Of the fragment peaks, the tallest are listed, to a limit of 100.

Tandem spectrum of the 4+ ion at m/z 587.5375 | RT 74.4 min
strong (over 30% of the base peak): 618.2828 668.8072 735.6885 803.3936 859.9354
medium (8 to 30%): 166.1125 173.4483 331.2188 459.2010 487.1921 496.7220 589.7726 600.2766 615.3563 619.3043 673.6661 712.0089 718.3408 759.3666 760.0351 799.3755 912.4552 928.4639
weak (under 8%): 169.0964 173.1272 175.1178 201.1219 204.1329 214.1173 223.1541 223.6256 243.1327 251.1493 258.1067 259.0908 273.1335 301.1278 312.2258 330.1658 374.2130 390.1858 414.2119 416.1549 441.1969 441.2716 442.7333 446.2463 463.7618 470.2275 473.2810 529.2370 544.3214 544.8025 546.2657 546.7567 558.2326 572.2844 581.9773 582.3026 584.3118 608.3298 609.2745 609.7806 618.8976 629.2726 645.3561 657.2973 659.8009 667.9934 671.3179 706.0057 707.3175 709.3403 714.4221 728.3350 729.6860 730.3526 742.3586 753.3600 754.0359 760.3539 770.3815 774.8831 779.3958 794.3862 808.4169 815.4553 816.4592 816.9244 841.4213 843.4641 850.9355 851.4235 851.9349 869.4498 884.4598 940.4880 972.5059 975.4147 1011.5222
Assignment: AAADYHIGIVTGSVSQSEDDRR, probability 0.99
Modified residues: none
Formula: C97H155N31O37
Monoisotopic mass: 2346.1200 Da
Error: +0.4 ppm
Explained intensity: 68%
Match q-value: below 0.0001
Protein: Periplasmic binding protein domain-containing protein (CLOSTASPAR_02142, C0CYR5)
Protein positions: 69-90
Species: [Clostridium] asparagiforme
Observed mass: 2346.121 Da
Residues the ladder does not order: S13-V14, S15-D19
Fragment assignments:
y2++: 166.1125
y1: 175.1178
b3: 214.1173
int. HI-CO: 223.1541
y3++: 223.6256
int. HI: 251.1493
int. AAD: 258.1067
int. YH-CO: 273.1335
int. YH: 301.1278
y2: 331.2188
int. YHI: 414.2119
int. DYH: 416.1549
y3: 446.2463
int. ADYH: 487.1921
y8++: 496.7220
int. DYHI: 529.2370
y10++: 589.7726
y11-H2O++: 609.2745
y11-H2O++ 13C: 609.7806
y11++: 618.2828
b6: 629.2726
y12-H2O++: 659.8009
y12++: 668.8072
y18+++: 673.6661
y13-H2O++: 709.3403
y19+++: 712.0089
y13++: 718.3408
y20+++: 735.6885
y21+++: 759.3666
y14++: 774.8831
y15-H2O++: 794.3862
b8: 799.3755
y15++: 803.3936
y16-H2O++: 850.9355
y16-NH3++: 851.4235
y16++: 859.9354
a9: 884.4598
b9: 912.4552
y17++: 928.4639
y8-NH3: 975.4147
b10: 1011.5222
Probably mixed in: SLEEVAAVAQR [z=2] - b2 201.1219, b3 330.1658, y3 374.2130, y4 473.2810, y5 544.3214, y6 615.3563, y7 714.4221, y8 843.4641, y9 972.5059

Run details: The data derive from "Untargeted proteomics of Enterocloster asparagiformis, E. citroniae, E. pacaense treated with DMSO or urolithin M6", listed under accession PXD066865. Study of urolithin metabolism by gut Enterocloster species. Cultures of E. asparagiformis, E. citroniae and E. pacaense were treated with urolithin M6 or DMSO vehicle, and untargeted proteomics was used to find proteins induced by the urolithin, leading to a 10-hydroxy urolithin dehydroxylase operon (uxd). The sample: material: cell lysate; treatment: vehicle (DMSO); time: 4 h. Digestion was done with trypsin. Acquisition was done on Orbitrap Fusion.